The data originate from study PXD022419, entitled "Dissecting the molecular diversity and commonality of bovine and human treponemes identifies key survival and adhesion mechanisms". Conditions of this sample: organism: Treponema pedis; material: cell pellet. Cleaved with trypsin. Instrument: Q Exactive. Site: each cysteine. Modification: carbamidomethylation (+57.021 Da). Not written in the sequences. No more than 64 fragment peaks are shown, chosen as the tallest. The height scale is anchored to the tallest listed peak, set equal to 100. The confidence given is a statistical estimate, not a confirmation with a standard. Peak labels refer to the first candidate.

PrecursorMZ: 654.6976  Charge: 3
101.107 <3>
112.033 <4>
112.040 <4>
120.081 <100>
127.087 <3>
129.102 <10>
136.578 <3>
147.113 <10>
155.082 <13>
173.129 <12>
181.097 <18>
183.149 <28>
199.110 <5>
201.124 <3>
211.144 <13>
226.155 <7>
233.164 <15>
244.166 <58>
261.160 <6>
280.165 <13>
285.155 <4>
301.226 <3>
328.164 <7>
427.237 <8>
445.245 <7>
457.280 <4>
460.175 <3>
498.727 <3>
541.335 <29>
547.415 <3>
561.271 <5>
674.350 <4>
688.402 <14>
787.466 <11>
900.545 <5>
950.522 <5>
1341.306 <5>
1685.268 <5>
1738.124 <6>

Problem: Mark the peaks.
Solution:
immonium K	101.107
immonium F	120.081
int(GP-CO)	127.087
y1-H2O	129.102
y1	147.113
int(GP)	155.082
int(TV-CO)	173.129
int(PT-H2O)	181.097
int(PI-CO)	183.149
int(PT)	199.110
int(TV)	201.124
int(PI)	211.144
y2-H2O	226.155
a2	233.164
y2	244.166
b2	261.160
int(NGL)	285.155
int(VFPT)	445.245
int(PIVF)	457.280
y5	541.335
b5	561.271
b6	674.350
y6	688.402
y7	787.466
y8	900.545

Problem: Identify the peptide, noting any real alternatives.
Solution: LFENGLFSGPIVFPTVPK
Assignment confidence: 99%

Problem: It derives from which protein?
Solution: 8-amino-7-ketopelargonate synthase (TPE_1885, S6A8S9, Treponema pedis), residues 337 to 354.

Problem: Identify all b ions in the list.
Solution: b2, b5 and b6.

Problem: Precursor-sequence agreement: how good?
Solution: Error in ppm: +2.4 (calculated m/z 654.6960).